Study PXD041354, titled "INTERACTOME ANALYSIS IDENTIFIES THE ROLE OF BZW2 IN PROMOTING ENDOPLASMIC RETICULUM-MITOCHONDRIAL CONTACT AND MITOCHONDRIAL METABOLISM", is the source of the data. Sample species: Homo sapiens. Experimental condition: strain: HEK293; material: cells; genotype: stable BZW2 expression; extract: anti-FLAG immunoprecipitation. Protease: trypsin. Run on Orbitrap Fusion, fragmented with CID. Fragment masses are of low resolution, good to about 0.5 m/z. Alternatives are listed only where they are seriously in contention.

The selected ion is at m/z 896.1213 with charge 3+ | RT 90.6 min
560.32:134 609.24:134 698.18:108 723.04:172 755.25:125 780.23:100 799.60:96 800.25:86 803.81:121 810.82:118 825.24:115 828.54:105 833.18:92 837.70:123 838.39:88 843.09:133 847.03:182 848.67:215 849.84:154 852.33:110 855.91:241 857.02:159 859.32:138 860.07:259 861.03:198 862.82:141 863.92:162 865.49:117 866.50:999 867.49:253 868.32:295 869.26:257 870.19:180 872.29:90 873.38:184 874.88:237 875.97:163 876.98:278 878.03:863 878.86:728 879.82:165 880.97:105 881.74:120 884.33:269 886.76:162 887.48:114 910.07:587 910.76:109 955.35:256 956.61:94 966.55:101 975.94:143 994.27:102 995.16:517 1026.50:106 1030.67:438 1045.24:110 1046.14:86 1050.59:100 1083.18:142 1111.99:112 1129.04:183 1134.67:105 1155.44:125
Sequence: [+43.0058]-VSFSYAGLSGDDPDLGPAHVVTVIAR 40%
Assigned peaks:
560.32 134 unassigned
609.24 134 b5-H2O
698.18 108 b6
723.04 172 y14++
755.25 125 b7
780.23 100 unassigned
799.60 96 unassigned
800.25 86 unassigned
803.81 121 unassigned
810.82 118 unassigned
825.24 115 unassigned
828.54 105 unassigned
833.18 92 unassigned
837.70 123 unassigned
838.39 88 unassigned
843.09 133 unassigned
847.03 182 unassigned
848.67 215 unassigned
849.84 154 unassigned
852.33 110 unassigned
855.91 241 unassigned
857.02 159 unassigned
859.32 138 unassigned
860.07 259 unassigned
861.03 198 unassigned
862.82 141 unassigned
863.92 162 unassigned
865.49 117 unassigned
866.50 999 y17++
867.49 253 unassigned
868.32 295 b8
869.26 257 unassigned
870.19 180 unassigned
872.29 90 unassigned
873.38 184 unassigned
874.88 237 unassigned
875.97 163 unassigned
876.98 278 unassigned
878.03 863 unassigned
878.86 728 unassigned
879.82 165 unassigned
880.97 105 unassigned
881.74 120 unassigned
884.33 269 unassigned
886.76 162 unassigned
887.48 114 unassigned
910.07 587 y18++
910.76 109 unassigned
955.35 256 b9
956.61 94 unassigned
966.55 101 y19++
975.94 143 unassigned
994.27 102 unassigned
995.16 517 y20++
1026.50 106 unassigned
1030.67 438 y21++
1045.24 110 unassigned
1046.14 86 unassigned
1050.59 100 unassigned
1083.18 142 unassigned
1111.99 112 y22++
1129.04 183 unassigned
1134.67 105 unassigned
1155.44 125 unassigned